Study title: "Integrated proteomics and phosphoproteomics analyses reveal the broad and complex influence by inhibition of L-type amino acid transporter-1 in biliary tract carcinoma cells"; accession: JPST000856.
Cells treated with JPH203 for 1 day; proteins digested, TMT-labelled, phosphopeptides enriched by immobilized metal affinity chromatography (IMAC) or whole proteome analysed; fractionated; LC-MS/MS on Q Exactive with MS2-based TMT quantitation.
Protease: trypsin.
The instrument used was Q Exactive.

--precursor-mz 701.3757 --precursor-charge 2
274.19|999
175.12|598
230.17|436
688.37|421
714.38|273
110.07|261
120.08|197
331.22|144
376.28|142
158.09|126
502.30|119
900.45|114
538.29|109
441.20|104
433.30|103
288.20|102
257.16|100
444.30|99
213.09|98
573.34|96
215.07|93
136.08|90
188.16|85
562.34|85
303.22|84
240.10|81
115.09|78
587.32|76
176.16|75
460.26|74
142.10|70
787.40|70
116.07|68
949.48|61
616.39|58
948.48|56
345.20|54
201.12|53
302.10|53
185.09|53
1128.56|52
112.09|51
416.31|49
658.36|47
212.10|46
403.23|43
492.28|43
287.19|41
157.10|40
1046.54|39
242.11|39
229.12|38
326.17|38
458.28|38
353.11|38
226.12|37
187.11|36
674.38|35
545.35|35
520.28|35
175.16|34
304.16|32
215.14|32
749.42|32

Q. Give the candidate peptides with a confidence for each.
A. (tmt)-TLEDPDLN(deam)VR
Estimated probability: 0.99

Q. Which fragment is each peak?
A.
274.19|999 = y2
175.12|598 = y1
230.17|436 = tag ion
688.37|421 = b4
714.38|273 = y6
110.07|261 = ?
120.08|197 = ?
331.22|144 = b1
376.28|142 = ?
158.09|126 = y1-17
502.30|119 = y4
900.45|114 = b6
538.29|109 = ?
441.20|104 = int(DPDL)
433.30|103 = ?
288.20|102 = ?
257.16|100 = y2-17
444.30|99 = b2
213.09|98 = int(DP)
573.34|96 = b3
215.07|93 = ?
136.08|90 = ?
188.16|85 = ?
562.34|85 = ?
303.22|84 = a1
240.10|81 = ?
115.09|78 = ?
587.32|76 = ?
176.16|75 = ?
460.26|74 = ?
142.10|70 = ?
787.40|70 = ?
116.07|68 = ?
949.48|61 = ?
616.39|58 = ?
948.48|56 = ?
345.20|54 = ?
201.12|53 = int(DL-28)
302.10|53 = ?
185.09|53 = int(DP-28)
1128.56|52 = b8
112.09|51 = imm R-17
416.31|49 = a2
658.36|47 = ?
212.10|46 = ?
403.23|43 = ?
492.28|43 = ?
287.19|41 = ?
157.10|40 = ?
1046.54|39 = ?
242.11|39 = ?
229.12|38 = int(DL)
326.17|38 = int(PDL)
458.28|38 = ?
353.11|38 = ?
226.12|37 = ?
187.11|36 = ?
674.38|35 = ?
545.35|35 = a3
520.28|35 = ?
175.16|34 = ?
304.16|32 = ?
215.14|32 = ?
749.42|32 = ?

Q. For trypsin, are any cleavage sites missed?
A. Count: 0.